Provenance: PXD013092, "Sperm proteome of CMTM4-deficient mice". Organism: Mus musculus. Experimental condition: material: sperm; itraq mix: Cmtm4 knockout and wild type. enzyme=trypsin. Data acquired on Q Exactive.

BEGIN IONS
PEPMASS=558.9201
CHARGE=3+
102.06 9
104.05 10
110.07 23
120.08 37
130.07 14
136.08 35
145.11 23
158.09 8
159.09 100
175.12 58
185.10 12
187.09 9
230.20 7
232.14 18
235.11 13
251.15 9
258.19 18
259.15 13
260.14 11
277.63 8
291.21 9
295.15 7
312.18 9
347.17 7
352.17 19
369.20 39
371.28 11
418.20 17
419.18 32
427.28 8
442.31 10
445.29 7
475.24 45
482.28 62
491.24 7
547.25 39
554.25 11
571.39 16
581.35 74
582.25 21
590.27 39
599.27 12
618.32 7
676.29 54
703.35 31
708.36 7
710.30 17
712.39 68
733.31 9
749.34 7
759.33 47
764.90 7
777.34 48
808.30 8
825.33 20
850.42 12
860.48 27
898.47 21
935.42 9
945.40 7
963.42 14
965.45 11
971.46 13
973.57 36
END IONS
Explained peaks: 110.07 (imm H) | 120.08 (imm F) | 136.08 (imm Y) | 145.11 (intact tag) | 158.09 (y1-NH3) | 175.12 (y1) | 259.15 (b1) | 295.15 (y2-NH3) | 312.18 (y2) | 419.18 (b2) | 475.24 (y3) | 554.25 (a3) | 582.25 (b3) | 590.27 (y4) | 703.35 (y5) | 710.30 (b4) | 808.30 (b5-NH3) | 825.33 (b5) | 850.42 (y6) | 965.45 (y7)
Plausible peptides:
#1 [+144.1021]-NC[+57.0215]YQN[+0.9840]FLDYHR (99%)
Modifications: an iTRAQ 4-plex tag on the N-terminus, carbamidomethylation on C2 and deamidation on N5
Elemental formula: C71[13C]3H103N20[15N]O22S
Calculated monoisotopic mass: 1673.7378 Da
Explained intensity: 32%
From protein: Cytochrome c oxidase subunit 6B2 (Cox6b2, Q80ZN9)
Taxon: Mus musculus
Precursor neutral mass: 1673.738 Da